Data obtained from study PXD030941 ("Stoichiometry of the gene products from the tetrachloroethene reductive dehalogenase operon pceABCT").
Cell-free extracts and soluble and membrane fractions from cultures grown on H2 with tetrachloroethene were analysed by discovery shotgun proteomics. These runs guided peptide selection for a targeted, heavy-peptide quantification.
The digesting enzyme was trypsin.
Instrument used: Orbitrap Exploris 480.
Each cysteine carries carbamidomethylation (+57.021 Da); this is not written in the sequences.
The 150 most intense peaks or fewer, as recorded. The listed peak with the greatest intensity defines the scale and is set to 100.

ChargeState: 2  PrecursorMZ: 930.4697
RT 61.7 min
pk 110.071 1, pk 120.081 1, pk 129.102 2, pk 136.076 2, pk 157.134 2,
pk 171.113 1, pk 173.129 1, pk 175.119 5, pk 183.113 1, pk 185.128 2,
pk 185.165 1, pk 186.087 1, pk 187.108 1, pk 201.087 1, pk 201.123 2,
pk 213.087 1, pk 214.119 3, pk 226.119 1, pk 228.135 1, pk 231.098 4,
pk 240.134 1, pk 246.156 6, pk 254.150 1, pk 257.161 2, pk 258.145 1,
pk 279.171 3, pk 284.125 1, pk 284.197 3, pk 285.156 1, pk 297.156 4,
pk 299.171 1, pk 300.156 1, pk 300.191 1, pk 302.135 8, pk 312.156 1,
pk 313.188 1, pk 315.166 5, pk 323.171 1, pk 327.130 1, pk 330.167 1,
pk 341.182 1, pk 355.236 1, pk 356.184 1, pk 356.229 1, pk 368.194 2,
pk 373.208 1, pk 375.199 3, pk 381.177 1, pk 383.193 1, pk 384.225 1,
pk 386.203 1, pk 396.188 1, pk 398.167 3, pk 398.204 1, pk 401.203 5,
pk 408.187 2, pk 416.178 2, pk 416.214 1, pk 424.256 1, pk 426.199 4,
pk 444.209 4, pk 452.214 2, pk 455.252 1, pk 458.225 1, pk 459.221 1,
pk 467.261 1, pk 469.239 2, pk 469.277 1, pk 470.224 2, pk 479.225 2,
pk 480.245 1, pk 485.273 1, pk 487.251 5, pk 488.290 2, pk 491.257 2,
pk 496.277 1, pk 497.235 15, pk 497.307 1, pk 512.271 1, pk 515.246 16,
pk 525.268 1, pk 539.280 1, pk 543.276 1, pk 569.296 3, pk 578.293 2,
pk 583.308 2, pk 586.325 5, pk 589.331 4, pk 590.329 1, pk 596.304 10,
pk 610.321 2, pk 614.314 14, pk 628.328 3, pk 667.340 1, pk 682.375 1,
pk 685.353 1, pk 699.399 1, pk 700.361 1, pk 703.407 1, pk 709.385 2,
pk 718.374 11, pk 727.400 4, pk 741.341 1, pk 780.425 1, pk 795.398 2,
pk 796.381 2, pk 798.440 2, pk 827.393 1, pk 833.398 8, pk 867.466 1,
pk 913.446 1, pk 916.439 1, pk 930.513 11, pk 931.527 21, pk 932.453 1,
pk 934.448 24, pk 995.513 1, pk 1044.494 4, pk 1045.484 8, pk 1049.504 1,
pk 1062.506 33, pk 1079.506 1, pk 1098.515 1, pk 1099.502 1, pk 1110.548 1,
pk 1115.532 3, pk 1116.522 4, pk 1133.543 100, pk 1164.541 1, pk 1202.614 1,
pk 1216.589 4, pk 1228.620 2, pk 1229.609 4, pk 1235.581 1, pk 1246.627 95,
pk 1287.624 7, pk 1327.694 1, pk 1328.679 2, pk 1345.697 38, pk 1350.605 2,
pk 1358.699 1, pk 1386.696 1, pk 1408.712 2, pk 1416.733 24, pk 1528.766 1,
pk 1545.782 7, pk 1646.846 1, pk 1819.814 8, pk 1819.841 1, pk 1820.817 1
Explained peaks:
175.119 → y1+
246.156 → y2+
375.199 → y3+
589.331 → y5+
718.374 → y6+
833.398 → y7+
934.448 → y8+
1062.506 → y9+
1133.543 → y10+
1246.627 → y11+
1345.697 → y12+
1416.733 → y13+
1545.782 → y14+
214.119 → b3+
315.166 → b4+
444.209 → b5+
515.246 → b6+
614.314 → b7+
727.400 → b8+
798.440 → b9+
700.361 → y6-H2O+
916.439 → y8-H2O+
1044.494 → y9-H2O+
1045.484 → y9-NH3+
1115.532 → y10-H2O+
1116.522 → y10-NH3+
1228.620 → y11-H2O+
1229.609 → y11-NH3+
1327.694 → y12-H2O+
1328.679 → y12-NH3+
297.156 → b4-H2O+
426.199 → b5-H2O+
497.235 → b6-H2O+
596.304 → b7-H2O+
709.385 → b8-H2O+
780.425 → b9-H2O+
416.214 → a5+
487.251 → a6+
699.399 → a8+
157.134 → int(IA-CO)
171.113 → int(AV)
173.129 → int(VT-CO)
183.113 → int(VT-H2O)
185.128 → int(IA)
201.087 → int(EA)
201.123 → int(VT)
213.087 → int(TE-H2O)
231.098 → int(TE)
240.134 → int(GVT-H2O)
258.145 → int(GVT)
284.125 → int(TEA-H2O)
284.197 → int(AVI)
300.156 → int(EAV)
302.135 → int(TEA)
312.156 → int(VTE-H2O)
313.188 → int(IAQ)
330.167 → int(VTE)
355.236 → int(AVIA)
401.203 → int(VTEA)
416.178 → int(AQTD)
590.329 → y5+ 13C
Putative peptide: GGVTEAVIAQTDETLEAR
Reliability: 99%
Modified residues: none | Chemical formula: C77H130N22O31 | Calculated monoisotopic mass: 1858.9272 Da | Intensity explained: 77% | Precursor neutral mass: 1858.925 Da | Stretches of unproven order: G1-V3, T14-L15